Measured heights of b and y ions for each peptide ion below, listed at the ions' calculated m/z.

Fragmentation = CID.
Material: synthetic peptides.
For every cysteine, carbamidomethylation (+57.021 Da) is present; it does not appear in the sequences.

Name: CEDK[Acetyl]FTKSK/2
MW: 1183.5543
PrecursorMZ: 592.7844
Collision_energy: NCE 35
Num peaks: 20
234.145 35 y2
288.110 2 b4^2
290.081 30 b2
362.240 19 y3
390.734 13 y6^2
405.107 45 b3
448.248 16 y7^2
463.287 41 y4
476.216 1 b7^2
512.769 7 y8^2
519.732 9 b8^2
575.213 100 b4
610.356 51 y5
722.281 22 b5
780.461 67 y6
823.329 22 b6
895.488 97 y7
951.424 12 b7
1024.531 6 y8
1038.456 25 b8

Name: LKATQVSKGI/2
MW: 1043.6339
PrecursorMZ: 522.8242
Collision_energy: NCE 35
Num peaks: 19
189.123 4 y2
242.186 21 b2
313.223 6 b3
317.218 7 y3
404.250 21 y4
414.271 7 b4
428.766 11 b8^2
457.277 37 b9^2
466.282 68 y9^2
503.319 19 y5
542.330 8 b5
631.377 8 y6
641.398 23 b6
728.430 16 b7
732.425 25 y7
803.462 100 y8
856.525 17 b8
913.547 2 b9
931.557 3 y9

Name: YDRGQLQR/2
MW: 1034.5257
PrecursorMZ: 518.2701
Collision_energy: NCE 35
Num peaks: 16
175.119 9 y1
272.664 2 y4^2
279.098 2 b2
303.178 3 y2
367.185 2 b6^2
379.225 100 y6^2
416.262 7 y3
431.214 1 b7^2
435.199 7 b3
436.738 3 y7^2
492.220 10 b4
544.320 3 y4
601.342 21 y5
620.279 5 b5
733.363 8 b6
861.421 19 b7

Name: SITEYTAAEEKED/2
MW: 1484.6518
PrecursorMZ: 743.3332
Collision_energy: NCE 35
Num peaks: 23
263.087 5 y2
302.171 3 b3
391.182 19 y3
431.214 5 b4
520.225 21 y4
594.277 9 b5
612.293 14 b11^2
643.275 33 y11^2
649.268 26 y5
676.814 100 b12^2
695.325 17 b6
720.305 28 y6
766.362 7 b7
791.342 24 y7
837.399 13 b8
892.389 27 y8
966.441 14 b9
1055.453 19 y9
1095.484 25 b10
1184.495 9 y10
1223.579 26 b11
1285.543 22 y11
1352.622 3 b12

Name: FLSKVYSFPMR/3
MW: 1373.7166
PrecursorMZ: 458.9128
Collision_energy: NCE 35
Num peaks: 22
175.119 1 y1
202.110 8 y3^2
261.160 12 b2
275.644 3 y4^2
306.159 2 y2
369.713 3 b6^2
400.692 2 y6^2
403.212 40 y3
413.229 3 b7^2
450.226 4 y7^2
486.763 4 b8^2
514.273 1 y8^2
550.281 6 y4
557.789 100 y9^2
575.355 2 b5
614.331 11 y10^2
637.313 6 y5
738.419 1 b6
800.376 1 y6
825.451 5 b7
899.444 1 y7
972.519 2 b8

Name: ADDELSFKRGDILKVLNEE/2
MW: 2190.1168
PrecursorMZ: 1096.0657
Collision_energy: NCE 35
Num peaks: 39
391.146 2 y3
431.141 2 b4
504.230 3 y4
531.764 3 b9^2
544.225 3 b5
603.298 7 y5
617.789 2 b11^2
631.257 2 b6
643.359 1 y11^2
674.331 2 b12^2
707.407 2 y12^2
731.393 25 y6
778.325 3 b7
780.941 4 y13^2
794.920 15 b14^2
824.457 6 y14^2
844.477 44 y7
880.999 17 y15^2
900.996 60 b16^2
906.420 9 b8
945.520 52 y16^2
957.562 51 y8
1003.034 100 y17^2
1022.539 51 b18^2
1060.547 3 y18^2
1062.521 10 b9
1072.589 3 y9
1119.543 3 b10
1129.610 7 y10
1234.570 58 b11
1285.711 14 y11
1347.654 21 b12
1413.806 8 y12
1460.738 35 b13
1560.874 5 y13
1588.833 39 b14
1647.906 5 y14
1687.901 11 b15
1800.985 3 b16

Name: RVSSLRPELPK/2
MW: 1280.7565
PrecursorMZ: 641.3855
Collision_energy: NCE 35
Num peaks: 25
244.166 10 y2
256.177 1 b2
343.209 1 b3
350.217 6 b6^2
357.250 11 y3
398.743 4 b7^2
430.241 3 b4
463.264 100 b8^2
470.285 4 y8^2
486.292 1 y4
513.801 3 y9^2
519.806 55 b9^2
543.325 6 b5
563.335 4 y10^2
568.333 44 b10^2
583.345 28 y5
699.426 17 b6
739.446 2 y6
852.530 3 y7
925.521 4 b8
939.562 3 y8
1026.594 10 y9
1038.605 2 b9
1125.663 13 y10
1135.658 5 b10

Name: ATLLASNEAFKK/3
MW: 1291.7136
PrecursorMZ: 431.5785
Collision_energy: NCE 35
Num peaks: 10
173.092 7 b2
286.176 1 b3
399.260 2 b4
412.219 4 y7^2
422.276 2 y3
447.738 18 y8^2
504.280 34 y9^2
560.822 100 y10^2
573.811 1 b11^2
611.346 4 y11^2